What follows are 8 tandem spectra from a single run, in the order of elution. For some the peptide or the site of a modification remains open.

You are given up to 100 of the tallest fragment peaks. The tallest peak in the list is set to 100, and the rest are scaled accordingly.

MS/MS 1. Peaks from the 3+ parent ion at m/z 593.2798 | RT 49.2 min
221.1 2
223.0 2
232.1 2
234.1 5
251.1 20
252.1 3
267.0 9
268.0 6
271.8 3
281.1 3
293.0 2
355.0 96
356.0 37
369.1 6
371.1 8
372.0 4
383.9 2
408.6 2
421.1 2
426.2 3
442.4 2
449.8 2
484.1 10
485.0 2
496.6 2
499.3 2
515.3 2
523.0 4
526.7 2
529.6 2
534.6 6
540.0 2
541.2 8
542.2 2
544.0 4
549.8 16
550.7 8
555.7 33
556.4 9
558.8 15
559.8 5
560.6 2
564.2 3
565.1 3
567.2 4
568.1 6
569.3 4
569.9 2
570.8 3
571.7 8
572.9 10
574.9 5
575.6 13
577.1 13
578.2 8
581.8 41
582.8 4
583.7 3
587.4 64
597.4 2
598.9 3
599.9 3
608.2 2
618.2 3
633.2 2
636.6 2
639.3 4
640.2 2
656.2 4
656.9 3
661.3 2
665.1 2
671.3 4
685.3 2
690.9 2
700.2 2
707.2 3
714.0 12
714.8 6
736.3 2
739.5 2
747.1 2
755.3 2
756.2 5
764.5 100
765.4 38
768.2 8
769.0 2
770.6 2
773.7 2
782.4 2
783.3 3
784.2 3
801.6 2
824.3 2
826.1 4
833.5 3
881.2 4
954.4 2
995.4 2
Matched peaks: y2+ 232.1, y3+ 369.1, y4+ 484.1, y6+ 783.3, y11++ 714.0, y12++ 764.5, y13+++ 555.7, b2+ 251.1, b6+ 768.2, b7+ 881.2, b8+ 995.4, p-H2O+++ 587.4, y4+ isotope 485.0
Putative peptide: LHTDDE(cam)LNWLDHGR (confidence 0.25); else LHTDD(cam)ELNWLDHGR (confidence 0.15); else LHTDDELNWLDH(cam)GR (confidence 0.10); else LHTD(cam)DELNWLDHGR (confidence 0.10)

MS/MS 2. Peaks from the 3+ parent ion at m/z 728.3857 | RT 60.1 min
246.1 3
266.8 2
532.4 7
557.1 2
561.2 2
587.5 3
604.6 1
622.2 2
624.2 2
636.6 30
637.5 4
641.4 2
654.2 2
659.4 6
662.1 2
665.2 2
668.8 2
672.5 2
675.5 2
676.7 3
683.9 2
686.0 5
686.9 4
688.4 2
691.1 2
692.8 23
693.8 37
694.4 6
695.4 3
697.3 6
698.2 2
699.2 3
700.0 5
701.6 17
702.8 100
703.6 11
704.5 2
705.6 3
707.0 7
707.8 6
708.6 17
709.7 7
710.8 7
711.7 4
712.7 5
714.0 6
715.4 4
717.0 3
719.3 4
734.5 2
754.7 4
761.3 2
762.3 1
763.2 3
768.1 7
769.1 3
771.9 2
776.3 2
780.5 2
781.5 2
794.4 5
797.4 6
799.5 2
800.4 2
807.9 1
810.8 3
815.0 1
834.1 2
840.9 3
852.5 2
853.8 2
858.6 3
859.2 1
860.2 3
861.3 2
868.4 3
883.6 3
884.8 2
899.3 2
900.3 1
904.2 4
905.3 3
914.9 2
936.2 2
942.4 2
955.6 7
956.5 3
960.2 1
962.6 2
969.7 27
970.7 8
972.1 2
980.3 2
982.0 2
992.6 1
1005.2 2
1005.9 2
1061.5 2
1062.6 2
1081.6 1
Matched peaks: y2+ 246.1, y12++ 708.6, y14++ 794.4, b17++ 969.7, b18++ 1005.2
Putative peptide: (cam)-GPVREGDVLTLLESEREAR (confidence 0.45)

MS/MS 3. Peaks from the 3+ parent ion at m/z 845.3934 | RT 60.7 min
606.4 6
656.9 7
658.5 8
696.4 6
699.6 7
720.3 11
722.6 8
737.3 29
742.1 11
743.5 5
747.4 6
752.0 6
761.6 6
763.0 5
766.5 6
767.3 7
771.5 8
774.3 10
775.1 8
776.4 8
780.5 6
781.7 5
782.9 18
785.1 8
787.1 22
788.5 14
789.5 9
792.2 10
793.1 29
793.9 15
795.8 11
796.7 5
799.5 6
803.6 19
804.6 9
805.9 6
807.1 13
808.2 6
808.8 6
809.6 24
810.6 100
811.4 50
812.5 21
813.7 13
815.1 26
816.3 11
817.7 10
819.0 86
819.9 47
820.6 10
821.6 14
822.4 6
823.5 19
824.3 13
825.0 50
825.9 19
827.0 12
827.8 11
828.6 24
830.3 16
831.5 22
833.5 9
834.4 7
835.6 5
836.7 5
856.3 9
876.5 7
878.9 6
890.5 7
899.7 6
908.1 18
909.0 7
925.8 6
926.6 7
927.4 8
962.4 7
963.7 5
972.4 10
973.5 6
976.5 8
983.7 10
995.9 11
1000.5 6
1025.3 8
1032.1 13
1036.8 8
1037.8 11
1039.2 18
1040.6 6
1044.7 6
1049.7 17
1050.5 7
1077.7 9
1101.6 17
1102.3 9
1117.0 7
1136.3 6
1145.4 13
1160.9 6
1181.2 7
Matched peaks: y6+ 720.3, y8+ 962.4, y13++ 795.8, y17++ 1037.8, b10++ 658.5, b15++ 972.4, b7-NH3+ 927.4, b12++ or y13-H2O++ 787.1, y18++ or b17++ 1101.6
Putative peptide: (cam)-KM(ox)QQNIQELEEQLEEEESAR (confidence 0.35)

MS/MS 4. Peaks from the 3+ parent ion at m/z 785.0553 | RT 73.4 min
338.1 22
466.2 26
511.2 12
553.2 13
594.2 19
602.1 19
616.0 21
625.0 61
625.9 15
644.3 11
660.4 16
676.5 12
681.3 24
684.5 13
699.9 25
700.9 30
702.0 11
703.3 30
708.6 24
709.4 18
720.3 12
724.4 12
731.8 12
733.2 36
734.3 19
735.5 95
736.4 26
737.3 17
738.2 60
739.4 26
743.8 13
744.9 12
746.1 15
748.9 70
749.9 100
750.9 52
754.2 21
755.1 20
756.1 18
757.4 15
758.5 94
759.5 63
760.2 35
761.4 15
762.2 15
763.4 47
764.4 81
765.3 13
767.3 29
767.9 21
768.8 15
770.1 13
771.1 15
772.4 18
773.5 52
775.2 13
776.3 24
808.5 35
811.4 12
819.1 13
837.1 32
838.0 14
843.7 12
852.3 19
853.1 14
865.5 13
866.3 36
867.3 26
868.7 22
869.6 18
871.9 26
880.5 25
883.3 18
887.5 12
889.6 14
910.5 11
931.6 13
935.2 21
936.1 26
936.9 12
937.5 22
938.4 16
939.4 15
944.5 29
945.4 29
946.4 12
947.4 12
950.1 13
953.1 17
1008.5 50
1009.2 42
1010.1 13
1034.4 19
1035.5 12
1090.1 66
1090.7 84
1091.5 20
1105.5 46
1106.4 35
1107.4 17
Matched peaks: y2+ 338.1, y3+ 466.2, y4+ 594.2, y5+ 681.3, y6+ 738.2, y7+ 866.3, y8+ 937.5, y11++ 625.0, y12++ 660.4, y17++ 950.1, b5+ 733.2, b8+ 1034.4, b9+ 1105.5, b14++ 808.5, b15++ 837.1, b16++ 880.5, b17++ 944.5, b18++ 1008.5, b19++ 1090.1, b10++ or b4+ 602.1, b5+ isotope 734.3, y6+ isotope 739.4, y7+ isotope 867.3, y8+ isotope 938.4, b8+ isotope 1035.5, b9+ isotope 1106.4
Putative peptide: (cam)-LHFFMPGFAPLTAQGSQQYR (confidence 0.45); else LH(cam)FFMPGFAPLTAQGSQQYR (confidence 0.15); else LHFFM(cam)PGFAPLTAQGSQQYR (confidence 0.10)

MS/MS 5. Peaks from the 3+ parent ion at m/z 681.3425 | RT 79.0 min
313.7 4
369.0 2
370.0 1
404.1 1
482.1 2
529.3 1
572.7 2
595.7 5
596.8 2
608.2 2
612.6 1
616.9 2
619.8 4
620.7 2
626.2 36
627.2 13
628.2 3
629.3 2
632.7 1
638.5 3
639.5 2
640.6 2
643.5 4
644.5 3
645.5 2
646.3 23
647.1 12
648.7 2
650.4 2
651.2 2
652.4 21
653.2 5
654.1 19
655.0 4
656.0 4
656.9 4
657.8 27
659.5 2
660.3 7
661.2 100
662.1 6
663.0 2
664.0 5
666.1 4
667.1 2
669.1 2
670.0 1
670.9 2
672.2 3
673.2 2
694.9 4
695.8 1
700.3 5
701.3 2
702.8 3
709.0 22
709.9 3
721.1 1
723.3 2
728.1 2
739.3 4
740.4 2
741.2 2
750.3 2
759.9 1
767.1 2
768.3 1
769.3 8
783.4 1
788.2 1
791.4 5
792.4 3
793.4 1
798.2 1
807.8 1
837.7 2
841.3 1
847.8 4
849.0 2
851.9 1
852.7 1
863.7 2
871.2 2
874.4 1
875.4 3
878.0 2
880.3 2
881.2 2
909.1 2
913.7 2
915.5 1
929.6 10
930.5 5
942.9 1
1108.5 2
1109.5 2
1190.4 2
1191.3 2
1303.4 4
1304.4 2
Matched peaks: y6+ 626.2, y14++ 791.4, y15++ 847.8, y16++ 929.6, b11++ 652.4, b12++ 709.0, y6+ isotope 627.2
Putative peptide: ALYLSDNDFEILPPDIGK with a sodium ion in place of a proton (+21.982 Da) (unlocalised) (confidence 0.40)

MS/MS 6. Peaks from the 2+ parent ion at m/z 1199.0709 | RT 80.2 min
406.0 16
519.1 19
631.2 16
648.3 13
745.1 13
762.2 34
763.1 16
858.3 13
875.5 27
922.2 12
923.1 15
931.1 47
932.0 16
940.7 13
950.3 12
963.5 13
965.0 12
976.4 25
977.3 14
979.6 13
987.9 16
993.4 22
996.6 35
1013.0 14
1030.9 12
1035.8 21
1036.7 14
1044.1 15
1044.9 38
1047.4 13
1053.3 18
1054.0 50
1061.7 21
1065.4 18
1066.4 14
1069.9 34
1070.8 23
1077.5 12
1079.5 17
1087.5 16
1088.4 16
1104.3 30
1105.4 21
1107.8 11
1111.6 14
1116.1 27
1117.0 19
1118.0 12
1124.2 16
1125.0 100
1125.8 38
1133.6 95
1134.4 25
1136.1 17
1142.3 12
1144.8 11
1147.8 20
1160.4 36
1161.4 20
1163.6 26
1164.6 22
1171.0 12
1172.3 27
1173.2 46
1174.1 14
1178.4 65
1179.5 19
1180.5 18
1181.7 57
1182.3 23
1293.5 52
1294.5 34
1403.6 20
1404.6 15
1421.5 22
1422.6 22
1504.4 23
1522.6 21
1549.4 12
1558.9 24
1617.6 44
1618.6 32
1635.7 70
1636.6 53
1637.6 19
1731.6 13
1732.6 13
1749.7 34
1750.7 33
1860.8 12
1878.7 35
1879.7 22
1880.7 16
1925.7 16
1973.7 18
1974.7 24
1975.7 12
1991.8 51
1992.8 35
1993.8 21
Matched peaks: y3+ 406.0, y4+ 519.1, y5+ 648.3, y6+ 762.2, y8+ 976.4, y9+ 1104.3, y16+ 1925.7, y16++ 963.5, y17++ 1013.0, y18++ 1069.9, b9+ 1065.4, b10+ 1178.4, b11+ 1293.5, b12+ 1421.5, b13+ 1522.6, b14+ 1635.7, b15+ 1749.7, b16+ 1878.7, b17+ 1991.8, b19++ 1133.6, y6-NH3+ 745.1, y7-NH3+ 858.3, b9-H2O+ 1047.4, b10-H2O+ 1160.4, b12-H2O+ 1403.6, b14-H2O+ 1617.6, b15-H2O+ 1731.6, b16-H2O+ 1860.8, b17-NH3+ 1974.7, y6+ isotope 763.1, y8+ isotope 977.3, b9+ isotope 1066.4, y9+ isotope 1105.4, b10+ isotope 1179.5, b11+ isotope 1294.5, b12-H2O+ isotope 1404.6, b12+ isotope 1422.6, b14-H2O+ isotope 1618.6, b14+ isotope 1636.6, b15-H2O+ isotope 1732.6, b15+ isotope 1750.7, b16+ isotope 1879.7, b17-NH3+ isotope 1975.7, b17+ isotope 1992.8
Putative peptide: EENVGLH(cam)QTLDQTLNELNC(cam)I (confidence 0.65)

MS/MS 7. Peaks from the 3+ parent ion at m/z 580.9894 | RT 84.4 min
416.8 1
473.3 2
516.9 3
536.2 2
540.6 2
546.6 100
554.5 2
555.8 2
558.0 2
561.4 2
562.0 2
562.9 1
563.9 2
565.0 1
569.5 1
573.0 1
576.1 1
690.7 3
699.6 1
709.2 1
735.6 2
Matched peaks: b8++ 473.3, b9++ 516.9, b10-H2O++ 536.2
Putative peptide: (cam)-TLFSNIVLSGGSTLFK (confidence 0.35)

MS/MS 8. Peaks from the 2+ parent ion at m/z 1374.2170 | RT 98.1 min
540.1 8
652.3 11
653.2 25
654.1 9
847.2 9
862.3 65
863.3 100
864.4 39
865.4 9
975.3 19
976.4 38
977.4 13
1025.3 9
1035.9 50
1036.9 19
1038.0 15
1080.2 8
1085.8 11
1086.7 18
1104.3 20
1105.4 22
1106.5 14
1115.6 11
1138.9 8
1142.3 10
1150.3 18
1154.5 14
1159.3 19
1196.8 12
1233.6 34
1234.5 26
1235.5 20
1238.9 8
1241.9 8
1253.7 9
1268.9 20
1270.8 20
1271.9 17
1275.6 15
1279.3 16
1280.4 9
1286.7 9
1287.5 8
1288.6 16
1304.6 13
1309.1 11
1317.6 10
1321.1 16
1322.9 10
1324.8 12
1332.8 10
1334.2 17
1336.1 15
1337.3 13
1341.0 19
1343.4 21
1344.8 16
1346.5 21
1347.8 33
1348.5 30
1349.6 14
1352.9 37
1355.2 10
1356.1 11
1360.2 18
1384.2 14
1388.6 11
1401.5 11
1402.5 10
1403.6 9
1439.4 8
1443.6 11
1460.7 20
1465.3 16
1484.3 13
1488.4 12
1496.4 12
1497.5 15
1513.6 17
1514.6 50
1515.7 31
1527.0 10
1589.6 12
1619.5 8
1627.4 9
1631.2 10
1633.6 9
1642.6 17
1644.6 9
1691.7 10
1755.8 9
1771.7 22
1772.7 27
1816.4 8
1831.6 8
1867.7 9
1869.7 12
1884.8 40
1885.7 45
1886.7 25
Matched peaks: y4+ 540.1, y5+ 653.2, y7+ 863.3, y8+ 976.4, y9+ 1105.4, y10+ 1234.5, y11+ 1347.8, y12+ 1460.7, y13+ 1589.6, b11+ 1287.5, b13+ 1513.6, b15+ 1771.7, b16+ 1884.8, y5+ isotope 654.1, y7+ isotope 864.4, y8+ isotope 977.4, y9+ isotope 1106.5, y10+ isotope 1235.5, b15+ isotope 1772.7, b16+ isotope 1885.7
Putative peptide: AQIVFEDLNQELLEELPILYN(deam)SR (confidence 0.40); else AQIVFEDLN(deam)QELLEELPILYNSR (confidence 0.15); else AQIVFEDLNQ(deam)ELLEELPILYNSR (confidence 0.15); else AQ(deam)IVFEDLNQELLEELPILYNSR (confidence 0.05)

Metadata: Proteins were digested with trypsin. Fragmentation type: CID. Low-resolution MS/MS; allow 0.5 m/z on fragment masses.